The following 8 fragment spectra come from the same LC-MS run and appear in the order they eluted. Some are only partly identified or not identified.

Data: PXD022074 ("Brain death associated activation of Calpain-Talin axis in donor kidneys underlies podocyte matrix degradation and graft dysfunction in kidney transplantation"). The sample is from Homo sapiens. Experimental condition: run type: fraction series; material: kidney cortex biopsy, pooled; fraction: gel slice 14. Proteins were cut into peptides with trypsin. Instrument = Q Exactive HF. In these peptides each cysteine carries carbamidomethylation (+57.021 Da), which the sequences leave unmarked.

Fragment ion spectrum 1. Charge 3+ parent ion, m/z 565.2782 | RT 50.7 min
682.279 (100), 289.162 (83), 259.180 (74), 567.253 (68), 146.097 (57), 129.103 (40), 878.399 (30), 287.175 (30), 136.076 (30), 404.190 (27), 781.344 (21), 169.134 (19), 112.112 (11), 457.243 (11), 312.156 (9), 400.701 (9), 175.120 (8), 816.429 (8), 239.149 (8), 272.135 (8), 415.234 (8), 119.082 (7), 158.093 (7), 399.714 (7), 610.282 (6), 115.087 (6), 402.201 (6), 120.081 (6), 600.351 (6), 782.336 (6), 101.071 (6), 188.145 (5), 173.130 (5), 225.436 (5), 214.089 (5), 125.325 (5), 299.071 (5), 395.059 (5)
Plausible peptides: {"(+26)-IFQKGESPVDYDGGR": 0.90}
Calculated monoisotopic mass: 1692.8107 Da
Annotation: 101.071 = Q immonium | 112.112 = a1 | 120.081 = F immonium | 136.076 = Y immonium | 158.093 = y1-NH3 | 175.120 = y1 | 259.180 = a2 | 272.135 = y3-NH3 | 287.175 = b2 | 289.162 = y3 | 312.156 = internal-PVD | 399.714 = b7-H2O 2+ | 402.201 = internal-KGES | 404.190 = y4 | 415.234 = b3 | 457.243 = b8 2+ | 567.253 = y5 | 600.351 = b5 | 682.279 = y6 | 781.344 = y7 | 816.429 = b7 | 878.399 = y8

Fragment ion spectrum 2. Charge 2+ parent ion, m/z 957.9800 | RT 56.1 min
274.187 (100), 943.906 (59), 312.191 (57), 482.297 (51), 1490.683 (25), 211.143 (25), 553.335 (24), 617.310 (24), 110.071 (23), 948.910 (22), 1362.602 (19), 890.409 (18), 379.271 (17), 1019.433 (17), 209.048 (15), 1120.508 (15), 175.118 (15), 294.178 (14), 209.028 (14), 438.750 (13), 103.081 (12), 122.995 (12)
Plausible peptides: {"(+26)-LATLGALETEGTDGHTFR": 0.90}
Calculated monoisotopic mass: 1913.9483 Da
Annotation: 110.071 = H immonium | 175.118 = y1 | 211.143 = b2 | 294.178 = b3-H2O | 312.191 = b3 | 482.297 = b5 | 553.335 = b6 | 617.310 = y5 | 890.409 = y8 | 1120.508 = y10 | 1490.683 = y14

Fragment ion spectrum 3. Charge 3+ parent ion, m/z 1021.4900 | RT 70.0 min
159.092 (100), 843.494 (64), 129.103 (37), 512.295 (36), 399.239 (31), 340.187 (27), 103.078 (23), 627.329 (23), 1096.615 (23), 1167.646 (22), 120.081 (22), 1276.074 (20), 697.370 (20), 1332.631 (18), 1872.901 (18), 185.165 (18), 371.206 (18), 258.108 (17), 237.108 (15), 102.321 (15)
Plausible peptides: {"VLWLADCDVSDSSCSSLAATLLAN(deam)HSLR": 0.55, "something unlisted": 0.45}
Annotation: 159.092 = W immonium | 185.165 = a2 | 371.206 = internal-WLA | 399.239 = b3 | 512.295 = y4 | 627.329 = y5 | 1096.615 = y10 | 1167.646 = y11 | 1276.074 = y24 2+ | 1332.631 = y25 2+

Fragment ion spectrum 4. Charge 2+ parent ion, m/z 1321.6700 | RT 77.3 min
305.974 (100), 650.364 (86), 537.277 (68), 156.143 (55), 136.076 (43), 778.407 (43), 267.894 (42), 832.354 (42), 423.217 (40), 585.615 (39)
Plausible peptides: {"GATGHLLGAAGAVEAAFTTLACYYQK as its M+1 isotope": 0.60, "something unlisted": 0.40}
Annotation: 136.076 = Y immonium | 537.277 = b6 | 650.364 = b7 | 778.407 = b9 | 832.354 = y6

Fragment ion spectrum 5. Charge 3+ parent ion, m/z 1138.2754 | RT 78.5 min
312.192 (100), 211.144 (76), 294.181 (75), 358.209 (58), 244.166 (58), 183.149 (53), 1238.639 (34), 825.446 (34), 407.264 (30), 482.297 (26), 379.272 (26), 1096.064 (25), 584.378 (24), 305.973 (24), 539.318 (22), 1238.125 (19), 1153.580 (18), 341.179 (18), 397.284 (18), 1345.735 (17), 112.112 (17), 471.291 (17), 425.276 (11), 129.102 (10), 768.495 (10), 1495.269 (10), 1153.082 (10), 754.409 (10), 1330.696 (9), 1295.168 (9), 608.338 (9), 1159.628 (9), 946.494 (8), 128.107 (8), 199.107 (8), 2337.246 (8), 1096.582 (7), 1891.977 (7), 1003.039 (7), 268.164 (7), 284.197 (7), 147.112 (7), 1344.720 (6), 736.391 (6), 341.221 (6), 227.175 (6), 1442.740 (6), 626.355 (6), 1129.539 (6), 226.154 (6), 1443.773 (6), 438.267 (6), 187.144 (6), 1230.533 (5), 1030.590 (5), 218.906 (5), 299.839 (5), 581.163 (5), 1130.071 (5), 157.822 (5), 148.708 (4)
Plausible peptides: {"(+26)-LATLGGSQALGLDGEIGNFEVGKEFDAILINPK": 0.90}
Calculated monoisotopic mass: 3411.7926 Da
Annotation: 112.112 = a1 | 129.102 = y1-H2O | 147.112 = y1 | 183.149 = a2 | 211.144 = b2 | 226.154 = y2-H2O | 227.175 = internal-IL | 244.166 = y2 | 284.197 = a3 | 294.181 = b3-H2O | 312.192 = b3 | 341.179 = y3-NH3 | 341.221 = internal-LIN | 358.209 = y3 | 397.284 = a4 | 407.264 = b4-H2O | 425.276 = b4 | 438.267 = internal-LINP | 471.291 = y4 | 482.297 = b5 | 539.318 = b6 | 584.378 = y5 | 608.338 = b7-H2O | 626.355 = b7 | 736.391 = b8-H2O | 754.409 = b8 | 768.495 = y7 | 825.446 = b9 | 1030.590 = y9 | 1153.082 = y21 2+ | 1153.580 = y21 2+ M+1 | 1159.628 = y10 | 1238.125 = y23 2+

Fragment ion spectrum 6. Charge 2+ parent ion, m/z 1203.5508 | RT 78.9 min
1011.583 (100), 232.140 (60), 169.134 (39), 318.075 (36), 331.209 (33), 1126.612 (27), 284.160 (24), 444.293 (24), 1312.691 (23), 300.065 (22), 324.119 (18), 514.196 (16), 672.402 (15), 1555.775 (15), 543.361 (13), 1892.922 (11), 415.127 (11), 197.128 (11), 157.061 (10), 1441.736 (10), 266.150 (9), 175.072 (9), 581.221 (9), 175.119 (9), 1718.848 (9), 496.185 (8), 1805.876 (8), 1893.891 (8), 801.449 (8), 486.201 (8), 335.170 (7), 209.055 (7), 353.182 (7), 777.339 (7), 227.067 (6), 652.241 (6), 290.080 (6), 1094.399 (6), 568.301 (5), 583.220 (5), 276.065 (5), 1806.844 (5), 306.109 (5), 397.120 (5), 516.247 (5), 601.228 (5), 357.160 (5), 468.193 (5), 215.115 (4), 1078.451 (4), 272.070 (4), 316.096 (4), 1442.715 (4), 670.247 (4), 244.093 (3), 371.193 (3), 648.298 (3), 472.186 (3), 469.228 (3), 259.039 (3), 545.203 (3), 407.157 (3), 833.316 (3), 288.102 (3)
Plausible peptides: {"(ac)-DCPVSSYNEWDPLEEVIVGR": 0.80, "something unlisted": 0.20}
Annotation: 157.061 = internal-SS-H2O | 169.134 = internal-PV-CO | 175.072 = internal-SS | 175.119 = y1 | 197.128 = internal-PV | 215.115 = y2-NH3 | 232.140 = y2 | 244.093 = internal-NE | 266.150 = internal-PVS-H2O | 284.160 = internal-PVS | 290.080 = a2 | 300.065 = b2-H2O | 318.075 = b2 | 331.209 = y3 | 357.160 = internal-CPV | 371.193 = internal-PVSS | 397.120 = b3-H2O | 407.157 = internal-YNE | 415.127 = b3 | 444.293 = y4 | 469.228 = internal-PLEE | 486.201 = a4 | 496.185 = b4-H2O | 514.196 = b4 | 543.361 = y5 | 545.203 = internal-NEWD | 568.301 = internal-PLEEV | 583.220 = b5-H2O | 601.228 = b5 | 648.298 = internal-PVSSYN | 670.247 = b6-H2O | 672.402 = y6 | 801.449 = y7 | 833.316 = b7-H2O | 1011.583 = y9 | 1126.612 = y10 | 1312.691 = y11 | 1441.736 = y12 | 1555.775 = y13 | 1718.848 = y14 | 1805.876 = y15

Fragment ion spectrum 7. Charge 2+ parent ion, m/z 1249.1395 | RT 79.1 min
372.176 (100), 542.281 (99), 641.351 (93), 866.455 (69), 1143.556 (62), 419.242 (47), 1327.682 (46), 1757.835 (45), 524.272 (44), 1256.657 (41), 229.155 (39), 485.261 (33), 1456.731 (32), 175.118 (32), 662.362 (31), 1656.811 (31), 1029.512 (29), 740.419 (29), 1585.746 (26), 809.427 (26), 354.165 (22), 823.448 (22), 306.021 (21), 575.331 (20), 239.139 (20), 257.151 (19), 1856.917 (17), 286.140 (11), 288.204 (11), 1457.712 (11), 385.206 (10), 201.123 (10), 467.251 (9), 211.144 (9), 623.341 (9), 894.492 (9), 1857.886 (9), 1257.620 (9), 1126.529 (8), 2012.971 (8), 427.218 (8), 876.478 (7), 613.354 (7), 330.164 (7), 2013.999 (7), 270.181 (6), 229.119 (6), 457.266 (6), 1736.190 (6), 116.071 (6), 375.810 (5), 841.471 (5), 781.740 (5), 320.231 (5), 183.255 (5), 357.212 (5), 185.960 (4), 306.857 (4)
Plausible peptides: {"(ac)-TIDIGVVTAEEALNYGFSGVMLR": 0.85, "something unlisted": 0.15}
Calculated monoisotopic mass: 2496.2570 Da
Annotation: 116.071 = a1 | 175.118 = y1 | 201.123 = internal-VT | 229.119 = internal-ID | 229.155 = a2 | 239.139 = b2-H2O | 257.151 = b2 | 270.181 = internal-IGV | 286.140 = internal-DIG | 288.204 = y2 | 354.165 = b3-H2O | 357.212 = internal-GVVT | 372.176 = b3 | 385.206 = internal-DIGV | 419.242 = y3 | 457.266 = a4 | 467.251 = b4-H2O | 485.261 = b4 | 524.272 = b5-H2O | 542.281 = b5 | 575.331 = y5 | 613.354 = a6 | 623.341 = b6-H2O | 641.351 = b6 | 662.362 = y6 | 740.419 = b7 | 809.427 = y7 | 823.448 = b8-H2O | 841.471 = b8 | 866.455 = y8 | 894.492 = b9-H2O | 1029.512 = y9 | 1126.529 = y10-NH3 | 1143.556 = y10 | 1256.657 = y11 | 1327.682 = y12 | 1456.731 = y13 | 1585.746 = y14 | 1656.811 = y15 | 1757.835 = y16 | 1856.917 = y17

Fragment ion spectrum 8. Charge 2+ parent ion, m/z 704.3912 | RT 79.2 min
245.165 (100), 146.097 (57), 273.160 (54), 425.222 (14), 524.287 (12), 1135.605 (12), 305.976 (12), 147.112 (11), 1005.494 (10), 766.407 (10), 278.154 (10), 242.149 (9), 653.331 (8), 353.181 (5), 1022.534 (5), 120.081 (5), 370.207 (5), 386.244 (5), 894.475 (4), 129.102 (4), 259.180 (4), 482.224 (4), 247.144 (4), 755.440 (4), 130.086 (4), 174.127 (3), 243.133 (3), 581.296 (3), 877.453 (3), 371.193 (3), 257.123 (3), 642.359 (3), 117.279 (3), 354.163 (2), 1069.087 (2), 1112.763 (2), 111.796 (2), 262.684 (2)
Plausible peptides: {"(+26)-VFLQQLEVFMK": 0.85, "something unlisted": 0.15}
Calculated monoisotopic mass: 1406.7632 Da
Annotation: 120.081 = F immonium | 129.102 = y1-H2O | 130.086 = y1-NH3 | 147.112 = y1 | 242.149 = internal-LQ | 243.133 = internal-LE | 245.165 = a2 | 247.144 = internal-VF | 257.123 = internal-QQ | 273.160 = b2 | 278.154 = y2 | 353.181 = internal-QLE-H2O | 370.207 = internal-LQQ | 371.193 = internal-QLE | 386.244 = b3 | 425.222 = y3 | 524.287 = y4 | 642.359 = b5 | 653.331 = y5 | 755.440 = b6 | 766.407 = y6 | 877.453 = y7-NH3 | 894.475 = y7 | 1005.494 = y8-NH3 | 1022.534 = y8 | 1135.605 = y9